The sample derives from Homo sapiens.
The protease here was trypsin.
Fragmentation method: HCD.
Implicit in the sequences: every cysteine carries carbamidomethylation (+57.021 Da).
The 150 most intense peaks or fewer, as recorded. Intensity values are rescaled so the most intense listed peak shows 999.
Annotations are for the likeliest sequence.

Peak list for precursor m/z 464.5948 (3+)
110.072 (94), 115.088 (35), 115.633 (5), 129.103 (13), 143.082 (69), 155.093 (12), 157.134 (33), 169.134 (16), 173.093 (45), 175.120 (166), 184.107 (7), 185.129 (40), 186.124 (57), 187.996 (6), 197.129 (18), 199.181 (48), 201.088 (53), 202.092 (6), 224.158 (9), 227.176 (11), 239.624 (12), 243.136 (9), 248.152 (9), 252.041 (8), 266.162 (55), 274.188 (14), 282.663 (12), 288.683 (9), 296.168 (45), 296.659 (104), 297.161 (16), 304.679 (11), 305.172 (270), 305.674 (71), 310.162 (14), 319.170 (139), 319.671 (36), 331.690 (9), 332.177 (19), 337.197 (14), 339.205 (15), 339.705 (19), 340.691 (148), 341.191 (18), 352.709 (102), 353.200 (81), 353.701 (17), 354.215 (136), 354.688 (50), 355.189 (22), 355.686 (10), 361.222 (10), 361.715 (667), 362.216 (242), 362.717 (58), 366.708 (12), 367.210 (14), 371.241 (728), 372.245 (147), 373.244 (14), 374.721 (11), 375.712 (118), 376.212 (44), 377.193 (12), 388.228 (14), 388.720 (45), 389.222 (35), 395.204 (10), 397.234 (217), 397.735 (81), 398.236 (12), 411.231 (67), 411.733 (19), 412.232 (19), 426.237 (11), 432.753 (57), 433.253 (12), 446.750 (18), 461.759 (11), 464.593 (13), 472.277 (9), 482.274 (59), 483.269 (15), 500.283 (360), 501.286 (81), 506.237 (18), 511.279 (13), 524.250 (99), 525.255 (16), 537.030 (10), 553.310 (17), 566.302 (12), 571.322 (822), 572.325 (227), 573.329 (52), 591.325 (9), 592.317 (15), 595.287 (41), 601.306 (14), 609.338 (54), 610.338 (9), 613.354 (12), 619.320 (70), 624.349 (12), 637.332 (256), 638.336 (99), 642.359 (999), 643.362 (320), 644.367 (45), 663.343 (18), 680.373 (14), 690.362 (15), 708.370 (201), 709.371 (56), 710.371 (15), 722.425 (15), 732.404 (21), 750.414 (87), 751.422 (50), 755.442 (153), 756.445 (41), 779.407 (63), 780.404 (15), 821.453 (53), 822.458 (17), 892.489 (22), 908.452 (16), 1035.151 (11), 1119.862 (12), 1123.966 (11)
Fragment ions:
* 175.12 = y1 +R
* 274.19 = y2 +V
* 371.24 = y3 +P
* 186.12 = y3^2
* 500.28 = y4 +E
* 571.32 = y5 +A
* 642.36 = y6 +A
* 755.44 = y7 +L
* 376.21 = y10^3 +EQ(deam)L
* 266.16 = b2 +HK
* 395.20 = b3 +E
* 524.25 = b4 +Q(deam)
* 637.33 = b5 +L
* 319.17 = b5^2
* 750.41 = b6 +L
* 375.71 = b6^2
* 821.45 = b7 +A
* 411.23 = b7^2
* 892.49 = b8 +A
* 446.75 = b8^2
* 609.34 = b11^2 +EPV
* 354.22 = y3-NH3
* 482.27 = y4-H2O
* 553.31 = y5-H2O
* 624.35 = y6-H2O
* 248.15 = b2-H2O
* 377.19 = b3-H2O
* 506.24 = b4-H2O
* 619.32 = b5-H2O
* 310.16 = b5-H2O^2
* 732.40 = b6-H2O
* 366.71 = b6-H2O^2
* 367.21 = a3
* 722.43 = a6
* 464.59 = p^3
* 115.09 = internal AA-CO
* 143.08 = internal AA
* 157.13 = internal LA-CO
* 169.13 = internal PV-CO
* 173.09 = internal AE-CO
* 185.13 = internal LA
* 197.13 = internal PV
* 199.18 = internal LL-CO
* 201.09 = internal AE
* 227.18 = internal LL
* 243.14 = internal Q(deam)L
* 110.07 = H immonium
* 202.09 = internal AE M+1
* 319.67 = b5^2 M+1
* 372.25 = y3 M+1
* 411.73 = b7^2 M+1
* 412.23 = b7^2 M+2
* 501.29 = y4 M+1
* 525.26 = b4 M+1
* 572.33 = y5 M+1
* 573.33 = y5 M+2
* 638.34 = b5 M+1
* 643.36 = y6 M+1
* 644.37 = y6 M+2
* 751.42 = b6 M+1
* 756.45 = y7 M+1
* 822.46 = b7 M+1
Potential peptides:
- HKEQ(deam)LLAAEPVR | 99%
Formula: C61H102N18O19
Calculated mass: 1390.7569 Da
Source protein: UBX domain-containing protein 6 (UBXN6, Q9BZV1)
Species: Homo sapiens
Order taken from the database: H1-K2